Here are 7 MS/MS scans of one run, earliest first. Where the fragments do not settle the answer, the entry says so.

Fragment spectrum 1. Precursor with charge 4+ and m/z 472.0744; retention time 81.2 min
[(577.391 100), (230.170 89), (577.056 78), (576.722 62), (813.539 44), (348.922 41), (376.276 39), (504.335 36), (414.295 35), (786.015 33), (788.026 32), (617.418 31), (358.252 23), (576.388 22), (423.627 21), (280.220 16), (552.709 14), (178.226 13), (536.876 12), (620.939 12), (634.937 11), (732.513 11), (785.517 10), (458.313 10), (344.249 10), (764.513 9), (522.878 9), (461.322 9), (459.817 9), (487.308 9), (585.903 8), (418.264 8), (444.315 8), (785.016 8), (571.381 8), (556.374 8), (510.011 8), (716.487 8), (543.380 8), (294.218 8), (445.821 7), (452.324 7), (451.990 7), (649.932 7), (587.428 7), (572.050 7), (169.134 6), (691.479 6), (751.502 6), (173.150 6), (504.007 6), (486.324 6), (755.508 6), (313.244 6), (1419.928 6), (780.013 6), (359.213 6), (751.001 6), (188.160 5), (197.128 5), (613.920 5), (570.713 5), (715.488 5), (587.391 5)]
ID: (tmt)-K(tmt)QK(tmt)PVLQK(tmt)
Confidence: confident
Could also be: n/a
Calculated monoisotopic mass: 1884.2696 Da
Cleavages seen: 7 of 7
Source protein: 2-oxoglutarate dehydrogenase complex component E1 (Ogdh, Q60597)
Ions assigned: 230.17 [intact tag] | 294.22 [b1++] | 376.28 [y1+] | 423.63 [b5+++] | 461.32 [b6+++] | 486.32 [y2-H2O+] | 487.31 [y2-NH3+] | 504.01 [b7+++] | 504.34 [y2+] | 536.88 [b3++] | 577.39 [y6-NH3++] | 585.90 [y6++] | 587.43 [b1+] | 617.42 [y3+] | 634.94 [b5++] | 649.93 [y7++] | 691.48 [b6++] | 715.49 [b2+] | 716.49 [y4+] | 755.51 [b7++] | 813.54 [y5+]

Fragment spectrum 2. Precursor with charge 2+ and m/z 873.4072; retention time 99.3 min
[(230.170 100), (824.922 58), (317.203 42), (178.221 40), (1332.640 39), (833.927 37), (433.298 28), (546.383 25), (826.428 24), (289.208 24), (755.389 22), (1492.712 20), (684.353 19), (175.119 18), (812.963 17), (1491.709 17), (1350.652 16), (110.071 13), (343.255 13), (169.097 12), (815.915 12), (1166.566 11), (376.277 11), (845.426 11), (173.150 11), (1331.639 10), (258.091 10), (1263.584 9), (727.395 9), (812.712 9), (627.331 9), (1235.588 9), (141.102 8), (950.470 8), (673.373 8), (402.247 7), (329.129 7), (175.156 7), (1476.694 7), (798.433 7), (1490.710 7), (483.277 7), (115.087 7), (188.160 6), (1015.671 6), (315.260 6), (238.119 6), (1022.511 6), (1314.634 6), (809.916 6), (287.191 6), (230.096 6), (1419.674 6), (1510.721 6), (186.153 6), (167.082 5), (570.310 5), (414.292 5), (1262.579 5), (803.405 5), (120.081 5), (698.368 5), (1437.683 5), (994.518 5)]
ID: (tmt)-SPSGS(ph)AFGSQENLR
Confidence: possible
Could also be: (tmt)-SPS(ph)GSAFGSQENLR, possible
The fragments leave the site open.
Source protein: Dedicator of cytokinesis protein 7 (Dock7, Q8R1A4)
Ions assigned, taking the likeliest candidate: 120.08 [imm. F] | 175.12 [y1+] | 230.17 [intact tag] | 289.21 [a1+] | 317.20 [b1+] | 402.25 [y3+] | 483.28 [b3-H2O+] | 627.33 [b5-H3PO4+] | 698.37 [b6-H3PO4+] | 803.41 [y7+] | 950.47 [y8+] | 1331.64 [y13-H3PO4+]

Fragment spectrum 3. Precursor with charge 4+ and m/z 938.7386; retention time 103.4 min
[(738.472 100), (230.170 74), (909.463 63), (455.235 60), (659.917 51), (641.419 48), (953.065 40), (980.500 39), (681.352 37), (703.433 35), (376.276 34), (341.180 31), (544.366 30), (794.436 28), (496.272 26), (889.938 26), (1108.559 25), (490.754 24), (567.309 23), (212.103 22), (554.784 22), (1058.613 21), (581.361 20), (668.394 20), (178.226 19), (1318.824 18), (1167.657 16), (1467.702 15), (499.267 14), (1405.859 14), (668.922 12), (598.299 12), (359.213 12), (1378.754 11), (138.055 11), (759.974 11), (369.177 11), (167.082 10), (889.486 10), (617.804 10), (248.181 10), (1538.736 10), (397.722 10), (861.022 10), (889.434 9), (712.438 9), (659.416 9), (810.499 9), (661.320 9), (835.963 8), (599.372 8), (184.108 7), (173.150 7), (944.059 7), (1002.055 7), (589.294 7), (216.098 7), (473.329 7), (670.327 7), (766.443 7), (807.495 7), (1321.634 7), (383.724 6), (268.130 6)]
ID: (tmt)-EHANIDAQSGSQAPNPSTTISPGK(tmt)S(ph)PPPAK(tmt)
Confidence: probable
Could also be: n/a
Calculated monoisotopic mass: 3750.9187 Da
Cleavages seen: 17 of 29
Source protein: NAD-dependent protein deacetylase sirtuin-2 (Sirt2, Q8VDQ8)
Ions assigned: 184.11 [int. PN-CO] | 212.10 [int. PN] | 216.10 [int. QS] | 230.17 [intact tag] | 341.18 [b4++] | 359.21 [b1+] | 376.28 [y1+] | 397.72 [b5++] | 455.24 [b6++] | 490.75 [b7++] | 496.27 [b2+] | 544.37 [y3+] | 554.78 [b8++] | 567.31 [b3+] | 589.29 [b9-H2O++] | 598.30 [b9++] | 599.37 [int. SPGK(tmt)] | 617.80 [b10-H2O++] | 641.42 [y4+] | 659.92 [y9-H3PO4++] | 661.32 [b11-H2O++] | 670.33 [b11++] | 681.35 [b4+] | 703.43 [y10-H3PO4++] | 738.47 [y5+] | 759.97 [y11-H3PO4++] | 766.44 [a5+] | 794.44 [b5+] | 807.50 [y6-H3PO4+] | 810.50 [y12-H3PO4++] | 861.02 [y13-H3PO4++] | 909.46 [b6+] | 953.07 [y15-H3PO4++] | 980.50 [b7+] | 1002.06 [y15++] | 1058.61 [y17-H3PO4++] | 1108.56 [b8+] | 1318.82 [y9-H3PO4+] | 1321.63 [b11-H2O+] | 1405.86 [y10-H3PO4+] | 1467.70 [b12+] | 1538.74 [b13+]

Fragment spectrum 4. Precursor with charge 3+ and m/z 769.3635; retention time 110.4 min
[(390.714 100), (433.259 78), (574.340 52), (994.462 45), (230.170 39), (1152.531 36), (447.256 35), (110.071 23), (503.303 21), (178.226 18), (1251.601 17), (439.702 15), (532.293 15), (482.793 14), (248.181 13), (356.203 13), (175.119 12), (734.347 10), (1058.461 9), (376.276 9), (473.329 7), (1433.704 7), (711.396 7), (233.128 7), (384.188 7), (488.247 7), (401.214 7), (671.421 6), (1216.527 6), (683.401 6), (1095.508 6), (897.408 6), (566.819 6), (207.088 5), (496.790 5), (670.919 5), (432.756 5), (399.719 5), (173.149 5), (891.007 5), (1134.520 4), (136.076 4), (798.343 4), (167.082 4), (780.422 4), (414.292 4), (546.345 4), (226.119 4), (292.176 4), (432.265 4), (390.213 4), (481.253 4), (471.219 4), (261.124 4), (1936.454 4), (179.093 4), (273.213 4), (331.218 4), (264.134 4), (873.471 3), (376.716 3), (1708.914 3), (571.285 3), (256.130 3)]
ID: (tmt)-TTAAHS(ph)LVGTPYYM(ox)SPER
Confidence: confident
Could also be: n/a
Calculated monoisotopic mass: 2305.0653 Da
Cleavages seen: 12 of 17
Ions assigned: 110.07 [imm. H] | 136.08 [imm. Y] | 175.12 [y1+] | 230.17 [intact tag] | 233.13 [int. PY-CO] | 256.13 [int. GTP] | 261.12 [int. PY] | 331.22 [b1+] | 356.20 [b5++] | 384.19 [y3-NH3+] | 390.71 [b6-H3PO4++] | 401.21 [y3+] | 432.27 [b2+] | 439.70 [b6++] | 447.26 [b7-H3PO4++] | 471.22 [y4-NH3+] | 488.25 [y4+] | 496.79 [b8-H3PO4++] | 503.30 [b3+] | 546.35 [a4+] | 571.29 [y5-CH4SO+] | 574.34 [b4+] | 683.40 [a5+] | 711.40 [b5+] | 734.35 [y6-CH4SO+] | 780.42 [b6-H3PO4+] | 798.34 [y6+] | 897.41 [y7-CH4SO+] | 994.46 [y8-CH4SO+] | 1058.46 [y8+] | 1095.51 [y9-CH4SO+] | 1152.53 [y10-CH4SO+] | 1216.53 [y10+] | 1251.60 [y11-CH4SO+]

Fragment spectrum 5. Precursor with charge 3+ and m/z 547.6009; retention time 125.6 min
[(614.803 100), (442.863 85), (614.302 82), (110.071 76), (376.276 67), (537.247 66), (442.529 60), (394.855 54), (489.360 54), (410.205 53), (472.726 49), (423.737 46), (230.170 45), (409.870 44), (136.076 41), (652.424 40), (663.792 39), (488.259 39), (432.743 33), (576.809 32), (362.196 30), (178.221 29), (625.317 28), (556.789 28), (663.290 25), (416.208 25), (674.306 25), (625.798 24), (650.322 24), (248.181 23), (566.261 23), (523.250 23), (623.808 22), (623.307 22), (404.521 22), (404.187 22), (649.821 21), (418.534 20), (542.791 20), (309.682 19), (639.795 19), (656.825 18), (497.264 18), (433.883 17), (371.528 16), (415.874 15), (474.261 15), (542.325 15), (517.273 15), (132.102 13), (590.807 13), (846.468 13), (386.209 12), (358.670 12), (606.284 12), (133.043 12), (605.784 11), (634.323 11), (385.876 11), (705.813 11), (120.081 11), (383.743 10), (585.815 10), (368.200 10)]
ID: (tmt)-YRS(ph)IDEHDAII
Confidence: confident
Could also be: n/a
Calculated monoisotopic mass: 1639.7810 Da
Cleavages seen: 5 of 10
Source protein: Porimin (Tmem123, Q91Z22)
Ions assigned: 110.07 [imm. H] | 132.10 [y1+] | 136.08 [imm. Y] | 230.17 [intact tag] | 309.68 [b3-H3PO4++] | 358.67 [b3++] | 423.74 [b5-H3PO4++] | 472.73 [b5++] | 488.26 [b6-H3PO4++] | 537.25 [b6++] | 556.79 [b7-H3PO4++] | 614.30 [b8-H3PO4++] | 614.80 [b8-H3PO4++ 13C] | 649.82 [b9-H3PO4++] | 650.32 [b9-H3PO4++ 13C] | 663.29 [b8++] | 663.79 [b8++ 13C] | 846.47 [b5-H3PO4+]

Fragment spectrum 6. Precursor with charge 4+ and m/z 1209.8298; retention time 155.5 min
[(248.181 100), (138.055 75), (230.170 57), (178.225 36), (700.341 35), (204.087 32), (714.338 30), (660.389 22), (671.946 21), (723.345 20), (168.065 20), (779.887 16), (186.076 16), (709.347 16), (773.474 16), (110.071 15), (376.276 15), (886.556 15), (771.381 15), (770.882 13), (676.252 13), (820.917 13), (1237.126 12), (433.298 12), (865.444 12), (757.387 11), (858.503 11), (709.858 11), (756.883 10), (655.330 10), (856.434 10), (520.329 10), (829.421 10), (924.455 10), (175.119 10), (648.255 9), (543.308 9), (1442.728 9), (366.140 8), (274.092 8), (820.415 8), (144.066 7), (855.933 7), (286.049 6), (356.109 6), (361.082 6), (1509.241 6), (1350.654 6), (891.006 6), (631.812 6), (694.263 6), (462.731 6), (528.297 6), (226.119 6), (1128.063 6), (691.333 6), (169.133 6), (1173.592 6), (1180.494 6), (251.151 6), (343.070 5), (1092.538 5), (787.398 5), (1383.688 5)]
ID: (tmt)-C(cam)GSGPVHIS(ph)GQHLVAVEEDAESEDEDEEDVK(tmt)LLGM(ox)SGK(tmt)
Confidence: possible
Could also be: (tmt)-C(cam)GSGPVHISGQHLVAVEEDAES(ph)EDEDEEDVK(tmt)LLGM(ox)SGK(tmt), possible
The fragments leave the site open.
Source protein: Nucleophosmin (Npm1, Q61937)
Ions assigned, taking the likeliest candidate: 110.07 [imm. H] | 230.17 [intact tag] | 376.28 [y1+] | 433.30 [y2+] | 462.73 [b7++] | 520.33 [y3+] | 660.39 [y5-CH4SO+] | 773.47 [y6-CH4SO+] | 787.40 [b6+] | 886.56 [y7-CH4SO+] | 924.46 [b7+] | 1092.54 [b19-H3PO4++] | 1128.06 [b20-H3PO4++]

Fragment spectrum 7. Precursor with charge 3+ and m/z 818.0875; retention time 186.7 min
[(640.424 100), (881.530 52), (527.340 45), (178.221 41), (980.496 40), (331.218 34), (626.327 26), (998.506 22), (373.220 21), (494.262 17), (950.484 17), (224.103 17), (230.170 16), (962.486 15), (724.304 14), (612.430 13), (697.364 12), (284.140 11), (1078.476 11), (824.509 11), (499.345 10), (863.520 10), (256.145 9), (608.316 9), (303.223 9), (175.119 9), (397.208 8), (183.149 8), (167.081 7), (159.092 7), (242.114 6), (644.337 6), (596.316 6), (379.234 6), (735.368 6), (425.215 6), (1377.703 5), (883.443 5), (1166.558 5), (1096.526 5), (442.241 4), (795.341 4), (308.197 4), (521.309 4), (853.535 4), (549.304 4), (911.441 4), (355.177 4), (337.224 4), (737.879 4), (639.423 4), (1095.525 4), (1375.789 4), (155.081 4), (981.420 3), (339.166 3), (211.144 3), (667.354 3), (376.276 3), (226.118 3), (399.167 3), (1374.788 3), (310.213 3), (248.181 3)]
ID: (tmt)-TPVLPSGPPIADPWAPSS(ph)PTR
Confidence: confident
Could also be: n/a
Calculated monoisotopic mass: 2451.2402 Da
Cleavages seen: 11 of 20
Source protein: Epsin-3 (Epn3, Q91W69)
Ions assigned: 155.08 [int. GP] | 159.09 [imm. W] | 175.12 [y1+] | 183.15 [int. LP-CO] | 211.14 [int. LP] | 224.10 [int. PSG-H2O] | 230.17 [intact tag] | 242.11 [int. PSG] | 256.15 [int. PW-CO] | 284.14 [int. PW] | 303.22 [a1+] | 308.20 [int. PPI] | 310.21 [int. PVL] | 331.22 [b1+] | 339.17 [int. PSGP] | 355.18 [int. PWA] | 373.22 [y3+] | 379.23 [int. PPIA] | 397.21 [int. PIAD] | 399.17 [int. DPW] | 442.24 [y4-H3PO4+] | 494.26 [int. PPIAD] | 499.35 [a3+] | 527.34 [b3+] | 549.30 [int. PSGPPI] | 612.43 [a4+] | 626.33 [y6-H3PO4+] | 640.42 [b4+] | 697.36 [y7-H3PO4+] | 724.30 [y6+] | 795.34 [y7+] | 824.51 [b6+] | 853.54 [a7+] | 863.52 [b7-H2O+] | 881.53 [b7+] | 883.44 [y8-H3PO4+] | 980.50 [y9-H3PO4+] | 981.42 [y8+] | 1078.48 [y9+] | 1095.53 [y10-H3PO4+] | 1096.53 [y10-H3PO4+ 13C] | 1166.56 [y11-H3PO4+] | 1374.79 [b12+] | 1375.79 [b12+ 13C]

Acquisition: The sample was taken from Mus musculus. Phosphoproteomic comparison of IRE1 knockout mouse embryonic fibroblasts with knockout cells re-expressing HA-tagged IRE1, grown in 25 mM glucose medium. Biological replicates of both genotypes were TMT-labelled, pooled and analysed in a single multiplexed run after phosphopeptide enrichment. Sample details: strain: mouse embryonic fibroblasts; material: cells; medium: 25 mM glucose medium; extract: Fe-NTA phosphopeptide enrichment; mixed genotypes: IRE1 knockout and IRE1 knockout with IRE1-HA re-expression. The proteins underwent trypsin digestion. Instrument: Orbitrap Fusion Lumos (fragmentation by HCD).